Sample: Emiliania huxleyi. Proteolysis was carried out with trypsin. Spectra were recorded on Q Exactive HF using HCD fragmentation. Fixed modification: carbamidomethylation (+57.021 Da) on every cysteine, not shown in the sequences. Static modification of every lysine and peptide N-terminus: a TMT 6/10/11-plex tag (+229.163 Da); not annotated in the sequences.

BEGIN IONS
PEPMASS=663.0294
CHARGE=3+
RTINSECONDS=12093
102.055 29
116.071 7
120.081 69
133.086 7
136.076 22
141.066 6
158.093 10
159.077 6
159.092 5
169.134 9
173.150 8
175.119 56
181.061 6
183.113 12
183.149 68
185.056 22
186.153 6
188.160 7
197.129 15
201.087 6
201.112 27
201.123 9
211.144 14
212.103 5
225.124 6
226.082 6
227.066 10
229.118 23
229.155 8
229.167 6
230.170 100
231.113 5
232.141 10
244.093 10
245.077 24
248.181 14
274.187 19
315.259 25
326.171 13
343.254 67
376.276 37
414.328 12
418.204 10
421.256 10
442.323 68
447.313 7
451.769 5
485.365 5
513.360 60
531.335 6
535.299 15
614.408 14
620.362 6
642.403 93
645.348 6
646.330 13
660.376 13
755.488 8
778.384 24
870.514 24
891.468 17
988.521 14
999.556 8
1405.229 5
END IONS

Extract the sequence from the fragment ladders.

The 3+ precursor at m/z 663.0294 corresponds to a neutral mass of 1986.066 Da.

Starting from water plus a proton (19.018), the y series reads from the C-terminus:
y1 175.119: +156.101 = R
y2 274.187: +99.068 = V
y3 421.256: +147.069 = F
y4 535.299: +114.043 = N
y6 778.384: +243.085 = tentatively D + Q, or E + N, or G + W, order unknown
y7 891.468: +113.084 = L/I
y8 988.521: +97.053 = P
Gap from the last y ion to MH+: 998.55 = a stretch that the mass alone does not identify

We read the b series from the N-terminus, starting from a proton (1.007):
b1 343.254: +342.247 = L/I with the terminal +229.16
b2 442.323: +99.069 = V
b3 513.360: +71.037 = A
b4 642.403: +129.043 = E
b5 755.488: +113.085 = L/I
b6 870.514: +115.026 = D
b7 999.556: +129.042 = E

That gives LVAELDEPL[gap 243.085]NFVR; these steps do not settle the rest. L is written for L/I.

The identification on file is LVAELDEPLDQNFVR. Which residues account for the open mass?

Gap 243.085 -> DQ (243.086)
Peptide mass: 1986.062 Da (calculated).

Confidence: 99%
Peaks accounted for: 175.12 y1 | 274.19 y2 | 421.26 y3 | 535.30 y4 | 778.38 y6 | 891.47 y7 | 988.52 y8 | 343.25 b1 | 442.32 b2 | 513.36 b3 | 642.40 b4 | 755.49 b5 | 870.51 b6 | 999.56 b7 | 158.09 y1-NH3 | 646.33 y5-NH3 | 315.26 a1 | 414.33 a2 | 485.37 a3 | 614.41 a4 | 183.15 internal PL-CO | 201.09 internal AE | 201.12 internal LD-CO | 211.14 internal PL | 227.07 internal DE-H2O | 229.12 internal LD | 244.09 internal DQ | 245.08 internal DE | 326.17 internal PLD | 102.06 imm(E) | 120.08 imm(F) | 230.17 intact tag